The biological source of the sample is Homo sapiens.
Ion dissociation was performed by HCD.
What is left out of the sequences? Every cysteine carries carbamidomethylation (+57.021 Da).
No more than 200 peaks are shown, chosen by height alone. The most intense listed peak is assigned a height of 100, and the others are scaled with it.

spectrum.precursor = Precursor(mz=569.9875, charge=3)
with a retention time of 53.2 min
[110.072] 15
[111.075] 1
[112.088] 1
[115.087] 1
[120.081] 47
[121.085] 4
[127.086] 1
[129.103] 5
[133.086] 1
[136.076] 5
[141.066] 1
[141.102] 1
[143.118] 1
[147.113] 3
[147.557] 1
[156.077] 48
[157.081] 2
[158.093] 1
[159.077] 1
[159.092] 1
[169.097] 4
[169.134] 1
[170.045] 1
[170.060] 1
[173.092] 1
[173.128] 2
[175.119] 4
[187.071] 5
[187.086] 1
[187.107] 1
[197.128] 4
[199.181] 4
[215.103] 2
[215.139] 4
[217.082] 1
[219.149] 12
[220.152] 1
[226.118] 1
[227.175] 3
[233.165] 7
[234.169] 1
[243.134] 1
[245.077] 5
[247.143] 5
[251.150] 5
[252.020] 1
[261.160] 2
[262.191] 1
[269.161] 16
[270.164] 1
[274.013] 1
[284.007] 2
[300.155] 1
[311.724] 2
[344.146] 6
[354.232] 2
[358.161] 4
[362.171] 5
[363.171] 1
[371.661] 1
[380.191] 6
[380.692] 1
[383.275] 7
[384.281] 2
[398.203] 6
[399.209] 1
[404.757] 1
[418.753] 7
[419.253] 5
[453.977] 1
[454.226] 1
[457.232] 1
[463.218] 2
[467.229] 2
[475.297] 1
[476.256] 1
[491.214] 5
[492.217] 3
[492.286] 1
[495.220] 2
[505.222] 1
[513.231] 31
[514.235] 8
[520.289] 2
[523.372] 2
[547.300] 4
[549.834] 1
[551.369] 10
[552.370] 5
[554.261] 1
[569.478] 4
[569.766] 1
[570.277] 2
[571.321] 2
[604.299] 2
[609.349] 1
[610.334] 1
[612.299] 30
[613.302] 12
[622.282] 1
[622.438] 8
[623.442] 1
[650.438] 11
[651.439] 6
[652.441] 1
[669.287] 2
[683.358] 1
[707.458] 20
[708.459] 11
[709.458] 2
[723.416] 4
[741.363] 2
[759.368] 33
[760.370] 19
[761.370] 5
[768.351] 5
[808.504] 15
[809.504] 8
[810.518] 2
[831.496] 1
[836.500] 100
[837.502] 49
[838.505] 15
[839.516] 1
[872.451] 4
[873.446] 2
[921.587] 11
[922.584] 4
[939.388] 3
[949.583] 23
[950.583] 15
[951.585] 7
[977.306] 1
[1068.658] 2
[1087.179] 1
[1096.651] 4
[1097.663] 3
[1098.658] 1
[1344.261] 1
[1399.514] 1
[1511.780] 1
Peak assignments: [(110.072, "imm(H)"), (111.075, "imm(H)+i"), (112.088, "imm(R-NH3)"), (120.081, "imm(F)"), (121.085, "imm(F)+i"), (141.102, "internal-PA-CO"), (156.077, "y1"), (157.081, "y1+i"), (159.077, "internal-GE-CO"), (169.097, "internal-PA"), (187.071, "internal-GE"), (187.107, "internal-VD-CO"), (199.181, "a2"), (215.103, "internal-VD"), (215.139, "internal-EI-CO"), (217.082, "internal-DE-CO"), (219.149, "internal-FV-CO"), (220.152, "internal-FV-CO+i"), (227.175, "b2"), (233.165, "internal-IF-CO"), (234.169, "internal-IF-CO+i"), (243.134, "internal-EI"), (245.077, "internal-DE"), (247.143, "internal-FV"), (251.150, "y2-H2O"), (261.160, "internal-IF"), (269.161, "y2"), (270.164, "y2+i"), (300.155, "internal-GEI"), (344.146, "internal-VDE"), (354.232, "b7^2"), (358.161, "internal-DEL"), (362.171, "internal-FVD"), (363.171, "internal-FVD+i"), (380.191, "y6^2"), (380.692, "y6^2+i"), (383.275, "b3"), (384.281, "b3+i"), (398.203, "y3"), (399.209, "y3+i"), (418.753, "b8^2"), (419.253, "b8^2+i"), (457.232, "internal-VDEL"), (475.297, "b9^2"), (491.214, "internal-FVDE"), (492.217, "internal-FVDE+i"), (495.220, "y4-H2O"), (513.231, "y4"), (514.235, "y4+i"), (523.372, "a5"), (551.369, "b5"), (552.370, "b5+i"), (612.299, "y5"), (613.302, "y5+i"), (622.438, "a6"), (623.442, "a6+i"), (650.438, "b6"), (651.439, "b6+i"), (652.441, "b6+2i"), (707.458, "b7"), (708.459, "b7+i"), (709.458, "b7+2i"), (741.363, "y6-H2O"), (759.368, "y6"), (760.370, "y6+i"), (761.370, "y6+2i"), (808.504, "a8"), (809.504, "a8+i"), (836.500, "b8"), (837.502, "b8+i"), (838.505, "b8+2i"), (839.516, "b8+3i"), (872.451, "y7"), (921.587, "a9"), (922.584, "a9+i"), (949.583, "b9"), (950.583, "b9+i"), (951.585, "b9+2i"), (1068.658, "a10"), (1096.651, "b10"), (1097.663, "b10+i"), (1098.658, "b10+2i")]
Candidate: LLRPAVGEIFVDELH 99%
Mods: none | Precursor error: +3.0 ppm | Explained intensity: 88% | Backbone bonds with an ion: 12 of 14 | Protein: Netrin-G1 (NTNG1, Q9Y2I2) | Neutral mass: 1706.941 Da | Order not shown by the fragments: P4-A5